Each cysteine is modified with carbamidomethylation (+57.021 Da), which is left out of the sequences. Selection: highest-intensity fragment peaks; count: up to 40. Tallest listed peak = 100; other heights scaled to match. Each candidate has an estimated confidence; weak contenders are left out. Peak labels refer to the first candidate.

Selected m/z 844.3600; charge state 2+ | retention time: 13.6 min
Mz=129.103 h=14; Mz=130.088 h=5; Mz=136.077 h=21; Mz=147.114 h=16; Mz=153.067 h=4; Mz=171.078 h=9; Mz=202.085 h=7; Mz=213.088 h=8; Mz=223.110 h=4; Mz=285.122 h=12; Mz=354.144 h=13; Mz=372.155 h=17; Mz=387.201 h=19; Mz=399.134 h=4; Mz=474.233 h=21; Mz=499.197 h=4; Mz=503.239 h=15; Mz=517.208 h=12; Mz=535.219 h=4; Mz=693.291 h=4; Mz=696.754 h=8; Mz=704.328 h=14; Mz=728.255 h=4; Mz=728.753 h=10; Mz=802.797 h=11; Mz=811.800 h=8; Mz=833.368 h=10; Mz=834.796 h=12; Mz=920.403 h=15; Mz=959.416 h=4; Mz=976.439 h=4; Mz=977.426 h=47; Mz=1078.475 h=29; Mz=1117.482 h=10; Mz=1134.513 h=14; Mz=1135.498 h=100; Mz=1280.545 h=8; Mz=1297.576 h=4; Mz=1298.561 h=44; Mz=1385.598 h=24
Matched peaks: 387.201 = y3 +PRN[+0.9840], 474.233 = y4 +S, 704.328 = y6 +TE, 833.368 = y7 +E, 920.403 = y8 +S, 977.426 = y9 +G, 1078.475 = y10 +T, 1135.498 = y11 +G, 1298.561 = y12 +Y, 1385.598 = y13 +S, 202.085 = b3 +GGS, 959.416 = y9-H2O, 1117.482 = y11-H2O, 1280.545 = y12-H2O, 285.122 = b4-H2O, 372.155 = b5-H2O, 535.219 = b6-H2O, 136.077 = immonium Y
Candidate sequences:
  GGSTSYGTGSETESPRN[+0.9840] (99%)
Modified residues: deamidation on N17 | Calculated monoisotopic mass: 1686.6969 Da | Share of listed intensity explained: 69% | Bonds covered: 11 of 16 | Protein match: Fibrinogen alpha chain (FGA, P02671) | Location: 272-288 | Precursor neutral mass: 1686.705 Da | Order not shown by the fragments: G1-S3, T12-E13, P15-N17

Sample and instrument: Species: Homo sapiens. The sample: material: blood plasma; clinical group: obesity; extract: undepleted plasma digest. Fragmentation by HCD.